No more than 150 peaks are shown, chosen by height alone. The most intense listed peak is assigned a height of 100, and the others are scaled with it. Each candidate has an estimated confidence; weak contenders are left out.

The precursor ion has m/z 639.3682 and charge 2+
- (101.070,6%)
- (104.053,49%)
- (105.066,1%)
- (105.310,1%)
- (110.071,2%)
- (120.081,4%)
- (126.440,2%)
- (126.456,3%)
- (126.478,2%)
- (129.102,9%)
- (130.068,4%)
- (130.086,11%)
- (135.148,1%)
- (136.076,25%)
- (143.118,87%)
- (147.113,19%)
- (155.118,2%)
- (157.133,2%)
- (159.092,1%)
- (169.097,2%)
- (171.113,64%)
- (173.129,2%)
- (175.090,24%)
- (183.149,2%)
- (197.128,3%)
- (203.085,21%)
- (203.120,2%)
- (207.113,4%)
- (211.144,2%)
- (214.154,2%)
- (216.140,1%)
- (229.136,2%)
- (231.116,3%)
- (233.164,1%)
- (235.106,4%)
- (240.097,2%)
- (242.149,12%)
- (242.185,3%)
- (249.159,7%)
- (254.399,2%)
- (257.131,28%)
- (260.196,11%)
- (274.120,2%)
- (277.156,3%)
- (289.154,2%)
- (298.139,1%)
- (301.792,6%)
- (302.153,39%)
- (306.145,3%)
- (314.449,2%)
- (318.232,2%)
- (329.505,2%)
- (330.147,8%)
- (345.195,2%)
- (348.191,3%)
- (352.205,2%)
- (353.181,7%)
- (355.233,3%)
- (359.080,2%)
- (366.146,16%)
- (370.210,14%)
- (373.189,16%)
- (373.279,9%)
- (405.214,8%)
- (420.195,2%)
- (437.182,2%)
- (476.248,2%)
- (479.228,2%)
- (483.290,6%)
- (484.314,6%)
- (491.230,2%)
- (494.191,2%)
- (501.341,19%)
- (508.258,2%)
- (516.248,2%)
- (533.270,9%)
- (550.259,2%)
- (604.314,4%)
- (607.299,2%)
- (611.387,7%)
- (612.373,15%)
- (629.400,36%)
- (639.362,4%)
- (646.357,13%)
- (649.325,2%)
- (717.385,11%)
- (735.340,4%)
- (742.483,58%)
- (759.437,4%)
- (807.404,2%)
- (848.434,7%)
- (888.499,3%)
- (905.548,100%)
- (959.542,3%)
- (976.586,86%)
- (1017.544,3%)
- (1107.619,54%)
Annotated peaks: 147.11 -> y1, 260.20 -> y2, 373.28 -> y3, 501.34 -> y4, 629.40 -> y5, 742.48 -> y6, 905.55 -> y7, 976.59 -> y8, 1107.62 -> y9, 171.11 -> b2, 302.15 -> b3, 373.19 -> b4, 129.10 -> y1-H2O, 130.09 -> y1-NH3, 242.19 -> y2-H2O, 484.31 -> y4-NH3, 612.37 -> y5-NH3, 959.54 -> y8-NH3, 143.12 -> a2, 345.20 -> a4, 639.36 -> p++, 175.09 -> int MA-CO, 203.09 -> int MA, 203.12 -> int VM-CO, 207.11 -> int AY-CO, 214.15 -> int LQ-CO, 231.12 -> int VM, 235.11 -> int AY, 242.15 -> int LQ, 249.16 -> int YL-CO, 277.16 -> int YL, 348.19 -> int AYL, 355.23 -> int QLL, 366.15 -> int MAY, 370.21 -> int LQQ, 405.21 -> int YLQ, 476.25 -> int AYLQ, 479.23 -> int MAYL, 483.29 -> int LQQL, 533.27 -> int YLQQ, 101.07 -> imm Q, 104.05 -> imm M, 136.08 -> imm Y
First choice: AVMAYLQQLLK
Reliability: confident, 99%
Mass error: +0.4 ppm | Intensity explained: 82% | Protein's organism: Sordaria macrospora | Neutral mass: 1276.722 Da | Order not fixed by the main ion series: A1-V2

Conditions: Species: Sordaria macrospora. Enzymatic digestion was performed using trypsin.